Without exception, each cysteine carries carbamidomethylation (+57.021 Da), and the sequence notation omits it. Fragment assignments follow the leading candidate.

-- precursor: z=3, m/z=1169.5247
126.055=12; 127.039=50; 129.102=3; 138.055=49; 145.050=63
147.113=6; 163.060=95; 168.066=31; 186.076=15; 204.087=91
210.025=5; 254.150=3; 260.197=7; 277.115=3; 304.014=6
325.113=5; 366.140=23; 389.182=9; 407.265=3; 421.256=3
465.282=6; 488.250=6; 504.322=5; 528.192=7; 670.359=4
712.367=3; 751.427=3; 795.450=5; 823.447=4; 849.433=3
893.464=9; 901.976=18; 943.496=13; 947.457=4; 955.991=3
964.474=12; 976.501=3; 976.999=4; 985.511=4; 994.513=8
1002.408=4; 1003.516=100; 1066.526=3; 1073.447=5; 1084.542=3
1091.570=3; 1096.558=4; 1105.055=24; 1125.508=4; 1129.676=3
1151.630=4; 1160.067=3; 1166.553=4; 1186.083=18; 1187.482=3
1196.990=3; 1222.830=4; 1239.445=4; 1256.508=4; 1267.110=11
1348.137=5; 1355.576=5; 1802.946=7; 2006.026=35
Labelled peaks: 147.11 = y1 | 260.20 = y2 | 407.27 = y3 | 712.37 = y6 | 849.43 = y7 | 1091.57 = b10 | 129.10 = y1-H2O | 254.15 = b3-H2O | 823.45 = b8-NH3 | 138.06 = oxonium HexNAc fragment | 168.07 = oxonium HexNAc-2H2O | 186.08 = oxonium HexNAc-H2O | 204.09 = oxonium HexNAc | 366.14 = oxonium HexHexNAc | 528.19 = oxonium Hex2HexNAc | 901.98 = Y0++ | 1003.52 = Y1++ | 1105.06 = Y2++ | 1186.08 = Y3++ | 1267.11 = Y4++ | 1348.14 = Y5++ | 1802.95 = Y0 | 2006.03 = Y1
Ranked matches:
- LSALDNLLNHSSMFLK plus an N-glycan near 1703 Da; its composition is open, taking the precursor as the M+1 isotope peak (0.90)
Measured neutral mass: 3505.552 Da

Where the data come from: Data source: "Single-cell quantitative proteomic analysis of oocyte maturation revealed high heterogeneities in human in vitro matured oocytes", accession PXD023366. The analysed material came from Homo sapiens. Digest: trypsin. Fragmentation by HCD; spectra measured on Q Exactive HF.